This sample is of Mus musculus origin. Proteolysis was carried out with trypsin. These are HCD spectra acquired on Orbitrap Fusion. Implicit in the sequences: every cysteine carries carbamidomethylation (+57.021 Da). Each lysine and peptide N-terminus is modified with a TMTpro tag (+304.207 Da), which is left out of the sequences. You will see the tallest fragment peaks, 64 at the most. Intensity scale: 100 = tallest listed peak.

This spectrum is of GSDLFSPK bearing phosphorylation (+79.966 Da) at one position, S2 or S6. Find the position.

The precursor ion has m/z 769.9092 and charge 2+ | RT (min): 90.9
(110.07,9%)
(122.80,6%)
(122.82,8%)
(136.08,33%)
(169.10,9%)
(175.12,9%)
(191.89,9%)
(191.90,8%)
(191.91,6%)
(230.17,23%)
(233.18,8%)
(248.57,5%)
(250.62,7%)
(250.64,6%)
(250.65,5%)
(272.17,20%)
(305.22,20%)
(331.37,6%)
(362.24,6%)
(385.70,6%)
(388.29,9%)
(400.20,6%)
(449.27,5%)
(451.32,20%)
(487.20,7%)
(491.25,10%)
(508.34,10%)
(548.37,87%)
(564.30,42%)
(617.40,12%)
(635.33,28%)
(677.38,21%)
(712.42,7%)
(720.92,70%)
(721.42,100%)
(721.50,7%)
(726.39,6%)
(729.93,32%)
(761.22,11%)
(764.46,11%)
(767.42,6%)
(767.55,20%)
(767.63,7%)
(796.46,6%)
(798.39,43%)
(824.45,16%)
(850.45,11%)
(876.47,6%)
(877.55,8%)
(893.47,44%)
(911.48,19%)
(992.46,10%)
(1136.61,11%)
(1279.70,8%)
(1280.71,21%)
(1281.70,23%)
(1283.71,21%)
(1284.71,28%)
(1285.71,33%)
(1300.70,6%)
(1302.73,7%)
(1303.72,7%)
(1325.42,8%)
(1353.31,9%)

S6 carries the modification: GSDLFS(+79.97)PK. Take b3 at 564.30, b4 at 677.38 and b5 at 824.45: this evidence fits S6 and not S2.

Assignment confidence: 99%
Interpreted peaks: y1 = 451.32 | y2 = 548.37 | b1 = 362.24 | b2 = 449.27 | b3 = 564.30 | b4 = 677.38 | b5 = 824.45 | y3-H3PO4 = 617.40 | y4-H3PO4 = 764.46 | y5-H3PO4 = 877.55 | b6-H3PO4 = 893.47 | a5 = 796.46 | parent-H3PO4++ = 720.92 | tag ion = 305.22 | parent-H3PO4++ iso1 = 721.42